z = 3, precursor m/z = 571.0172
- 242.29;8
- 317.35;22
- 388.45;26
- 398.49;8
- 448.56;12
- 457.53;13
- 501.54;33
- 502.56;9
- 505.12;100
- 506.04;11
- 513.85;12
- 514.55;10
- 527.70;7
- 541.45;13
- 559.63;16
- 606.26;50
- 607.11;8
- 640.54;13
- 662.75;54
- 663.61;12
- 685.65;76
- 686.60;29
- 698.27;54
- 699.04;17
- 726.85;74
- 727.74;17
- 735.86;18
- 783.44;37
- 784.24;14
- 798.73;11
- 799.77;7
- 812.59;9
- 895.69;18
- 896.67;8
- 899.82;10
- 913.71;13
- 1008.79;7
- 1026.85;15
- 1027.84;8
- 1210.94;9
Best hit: LQEGIVTATLLALAGLK
ID confidence: very strong, 99%
Mods: none | Theoretical neutral mass: 1710.0291 Da | Error: +0.4 ppm | Intensity explained: 86% | Backbone bonds with an ion: 11 of 16 | Precursor neutral mass: 1710.030 Da | Residues whose order the peaks leave open: L1-Q2, E3-I5, T7-A8, L11-A12
Peaks accounted for: 317.35 = y3, 388.45 = y4, 501.54 = y5, 685.65 = y7, 798.73 = y8, 899.82 = y9, 735.86 = y15^2+, 242.29 = b2, 541.45 = b5, 640.54 = b6, 812.59 = b8, 913.71 = b9, 457.53 = b9^2+, 1026.85 = b10, 513.85 = b10^2+, 1210.94 = b12, 606.26 = b12^2+, 662.75 = b13^2+, 698.27 = b14^2+, 726.85 = b15^2+, 783.44 = b16^2+, 527.70 = y11-18^2+, 895.69 = b9-18, 448.56 = b9-18^2+, 1008.79 = b10-18, 505.12 = b10-18^2+, 502.56 = y5 M+1, 686.60 = y7 M+1, 896.67 = b9-18 M+1, 1027.84 = b10 M+1

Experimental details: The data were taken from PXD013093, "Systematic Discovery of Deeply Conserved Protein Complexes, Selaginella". Sample source (organism): Selaginella moellendorffii. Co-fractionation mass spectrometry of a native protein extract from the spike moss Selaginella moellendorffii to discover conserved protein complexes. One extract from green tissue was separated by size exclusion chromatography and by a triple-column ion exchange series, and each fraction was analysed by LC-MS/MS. Digestion of the proteins employed trypsin. Spectra were acquired on Orbitrap Fusion Lumos. Expect fragment mass errors of up to 0.5 m/z.